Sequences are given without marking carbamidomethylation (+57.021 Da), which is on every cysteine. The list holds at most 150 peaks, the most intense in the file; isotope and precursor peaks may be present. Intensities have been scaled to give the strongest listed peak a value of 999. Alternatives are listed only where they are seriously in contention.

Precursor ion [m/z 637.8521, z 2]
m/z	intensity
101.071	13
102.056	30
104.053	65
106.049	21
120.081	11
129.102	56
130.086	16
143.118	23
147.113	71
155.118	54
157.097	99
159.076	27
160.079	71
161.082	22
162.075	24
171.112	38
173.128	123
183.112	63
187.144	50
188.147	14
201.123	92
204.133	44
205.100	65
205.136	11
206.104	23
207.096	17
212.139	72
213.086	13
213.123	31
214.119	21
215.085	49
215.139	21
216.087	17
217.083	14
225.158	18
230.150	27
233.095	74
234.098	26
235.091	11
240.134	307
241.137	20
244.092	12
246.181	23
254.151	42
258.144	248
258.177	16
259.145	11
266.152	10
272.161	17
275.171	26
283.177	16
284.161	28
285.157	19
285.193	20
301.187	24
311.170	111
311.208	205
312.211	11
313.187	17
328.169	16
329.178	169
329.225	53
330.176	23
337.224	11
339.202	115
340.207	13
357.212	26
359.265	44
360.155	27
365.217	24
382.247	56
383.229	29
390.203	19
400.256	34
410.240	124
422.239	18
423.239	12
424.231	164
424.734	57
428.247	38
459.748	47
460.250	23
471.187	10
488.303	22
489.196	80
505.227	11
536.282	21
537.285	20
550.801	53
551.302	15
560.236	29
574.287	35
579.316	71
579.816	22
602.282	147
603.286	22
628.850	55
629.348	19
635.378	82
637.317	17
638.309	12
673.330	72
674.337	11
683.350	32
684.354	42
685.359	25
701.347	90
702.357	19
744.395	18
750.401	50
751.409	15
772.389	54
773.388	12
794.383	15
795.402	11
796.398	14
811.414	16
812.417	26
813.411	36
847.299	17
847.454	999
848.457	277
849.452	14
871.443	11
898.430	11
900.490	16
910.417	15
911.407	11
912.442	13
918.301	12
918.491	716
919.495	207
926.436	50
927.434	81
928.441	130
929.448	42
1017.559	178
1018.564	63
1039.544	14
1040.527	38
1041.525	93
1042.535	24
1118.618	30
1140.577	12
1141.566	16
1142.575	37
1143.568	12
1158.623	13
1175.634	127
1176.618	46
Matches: {"VGTVAPDFELVK": "99%"}
Chemical formula: C59H95N13O18
Calculated mass: 1273.6918 Da
Matched intensity: 64%
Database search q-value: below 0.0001
From protein: Thiol peroxidase (tpx, A0A412XU27)
Protein positions: 20-31
Protein's organism: Bacteroides intestinalis
Neutral mass: 1273.690 Da
Residues the ladder does not order: none
Peak identities: 102.06 immonium E | 120.08 immonium F | 129.10 a2 | 130.09 y1-NH3 | 143.12 VA-CO internal | 147.11 y1 | 157.10 b2 | 159.08 GT internal | 171.11 VA internal | 173.13 TV-CO internal | 183.11 TV-H2O internal | 201.12 TV internal | 213.09 PD internal | 230.15 a3 | 240.13 b3-H2O | 241.14 b3-H2O 13C | 246.18 y2 | 254.15 TVA-H2O internal | 258.14 b3 | 259.15 b3 13C | 272.16 TVA internal | 339.20 b4-H2O | 340.21 b4-H2O 13C | 357.21 b4 | 359.27 y3 | 360.16 PDF internal | 390.20 FEL internal | 400.26 a5 | 410.24 b5-H2O | 424.23 y7(2+) | 424.73 y7(2+) 13C | 428.25 b5 | 459.75 y8(2+) | 460.25 y8(2+) 13C | 488.30 y4 | 489.20 PDFE internal | 505.23 DFEL internal | 550.80 y10-H2O(2+) | 551.30 y10-H2O(2+) 13C | 579.32 y11-H2O(2+) | 579.82 y11-H2O(2+) 13C | 602.28 PDFEL internal | 603.29 PDFEL internal 13C | 628.85 precursor-H2O(2+) | 629.35 precursor-H2O(2+) 13C | 635.38 y5 | 701.35 PDFELV internal | 702.36 PDFELV internal 13C | 750.40 y6 | 751.41 y6 13C | 847.45 y7 | 848.46 y7 13C | 898.43 b9-H2O | 918.49 y8 | 919.50 y8 13C | 1017.56 y9 | 1018.56 y9 13C | 1175.63 y11
Further peaks fit a co-eluting peptide: MTIDQFNFAGK, charge 2, m/z 636.30; its peaks: 204.13 y2 | 233.10 b2 | 275.17 y3 | 422.24 y4 | 536.28 y5 | 683.35 y6 | 811.41 y7 | 926.44 y8

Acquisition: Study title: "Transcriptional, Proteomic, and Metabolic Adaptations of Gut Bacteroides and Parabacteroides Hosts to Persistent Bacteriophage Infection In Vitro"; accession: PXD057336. The peptides result from digestion with trypsin. Note that the data were acquired on Orbitrap Exploris 480 with HCD fragmentation.